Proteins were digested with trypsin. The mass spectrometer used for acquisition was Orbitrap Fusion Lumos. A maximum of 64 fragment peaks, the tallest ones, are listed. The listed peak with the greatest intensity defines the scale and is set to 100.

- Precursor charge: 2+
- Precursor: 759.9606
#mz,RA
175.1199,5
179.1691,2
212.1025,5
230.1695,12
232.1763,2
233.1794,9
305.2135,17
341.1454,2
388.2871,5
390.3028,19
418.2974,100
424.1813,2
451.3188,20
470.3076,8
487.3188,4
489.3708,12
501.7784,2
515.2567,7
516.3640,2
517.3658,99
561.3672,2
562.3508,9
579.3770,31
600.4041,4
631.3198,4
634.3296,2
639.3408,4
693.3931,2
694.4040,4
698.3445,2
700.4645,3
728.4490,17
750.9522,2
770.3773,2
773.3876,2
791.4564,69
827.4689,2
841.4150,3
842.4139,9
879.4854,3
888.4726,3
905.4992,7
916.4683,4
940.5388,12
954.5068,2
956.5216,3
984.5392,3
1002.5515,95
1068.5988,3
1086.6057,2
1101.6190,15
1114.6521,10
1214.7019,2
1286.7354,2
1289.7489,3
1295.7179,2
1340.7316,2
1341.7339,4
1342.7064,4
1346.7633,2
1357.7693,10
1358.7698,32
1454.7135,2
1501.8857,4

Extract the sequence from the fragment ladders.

A neutral mass of 1517.907 Da follows from the precursor at m/z 759.9606 with charge 2+.

Series: y; read from: C-terminus; start: water plus a proton (19.018):
y1 451.3188: +432.3010 = K(+304.21)
y2 579.3770: +128.0582 = Q
y3 694.4040: +115.0270 = D
y4 791.4564: +97.0524 = P
y5 905.4992: +114.0428 = N
y6 1002.5515: +97.0523 = P
y7 1101.6190: +99.0675 = V
Last y ion to whole peptide (MH+): 417.29 = L/I with the terminal +304.21

b ions in order from the N-terminus, measured from a proton (1.007):
b1 418.2974: +417.2901 = L/I with the terminal +304.21
b2 517.3658: +99.0684 = V
b(n) 940.5388: +423.1730 = a gap, not read here
b(n) 1068.5988: +128.0600 = Q
Going from the last b ion to the whole peptide (MH+ minus water): 432.30 = K(+304.21)

Answer: the peptide is [+304.2071]-LVPNPDQK[+304.2071], with calculated mass 1517.906 Da. The ladders do not distinguish L from I.

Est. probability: 99%
Fragment annotation: 212.1025 is internal PN; 305.2135 is intact tag; 341.1454 is internal PDQ; 390.3028 is a1; 418.2974 is b1; 424.1813 is internal PNPD; 451.3188 is y1; 489.3708 is a2; 501.7784 is y6++; 517.3658 is b2; 561.3672 is y2-H2O; 562.3508 is y2-NH3; 579.3770 is y2; 694.4040 is y3; 750.9522 is prec-H2O++; 791.4564 is y4; 888.4726 is y5-NH3; 905.4992 is y5; 940.5388 is b6; 984.5392 is y6-H2O; 1002.5515 is y6; 1068.5988 is b7; 1101.6190 is y7